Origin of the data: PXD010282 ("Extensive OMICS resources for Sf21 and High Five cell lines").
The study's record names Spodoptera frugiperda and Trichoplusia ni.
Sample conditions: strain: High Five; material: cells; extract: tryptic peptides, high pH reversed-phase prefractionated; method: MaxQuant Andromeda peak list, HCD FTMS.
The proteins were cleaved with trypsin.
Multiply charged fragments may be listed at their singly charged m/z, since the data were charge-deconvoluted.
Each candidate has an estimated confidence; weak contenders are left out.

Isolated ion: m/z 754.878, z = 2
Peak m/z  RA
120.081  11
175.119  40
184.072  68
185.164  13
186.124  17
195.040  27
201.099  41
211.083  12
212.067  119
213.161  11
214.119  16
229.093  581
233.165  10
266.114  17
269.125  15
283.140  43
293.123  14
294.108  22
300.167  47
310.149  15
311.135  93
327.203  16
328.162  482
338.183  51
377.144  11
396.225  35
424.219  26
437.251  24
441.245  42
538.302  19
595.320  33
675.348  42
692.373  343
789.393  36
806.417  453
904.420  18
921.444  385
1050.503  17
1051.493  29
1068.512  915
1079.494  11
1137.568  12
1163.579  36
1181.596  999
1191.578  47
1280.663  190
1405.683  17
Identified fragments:
Imm-F	120.081
y_1	175.119
internal-VL-CO	185.164
internal-NV-CO	186.124
a_2	201.099
b_2-H2O	211.083
b_2-NH3	212.067
internal-VL	213.161
internal-NV	214.119
b_2	229.093
internal-NPG	269.125
a_3	300.167
b_3-H2O	310.149
b_3-NH3	311.135
internal-NVL	327.203
b_3	328.162
y_2	338.183
internal-FDN	377.144
b_4-NH3	424.219
y_3	437.251
b_4	441.245
y_4	538.302
y_5	595.320
y_6-NH3	675.348
y_6	692.373
y_7-NH3	789.393
y_7	806.417
y_8-NH3	904.420
y_8	921.444
y_9-H2O	1050.503
y_9-NH3	1051.493
y_9	1068.512
y_10-H2O	1163.579
y_10	1181.596
y_11	1280.663
Likeliest peptide: NNVLFDNPGTVYR
Posterior probability: 99%
Mods: none; Elemental formula: C67H101N19O21; Theoretical neutral mass: 1507.7419 Da; Share of listed intensity explained: 94%; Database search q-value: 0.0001; Protein: Uncharacterized protein LOC113494674 (LOC113494674, A0A7E5VKN5); Protein positions: 153-165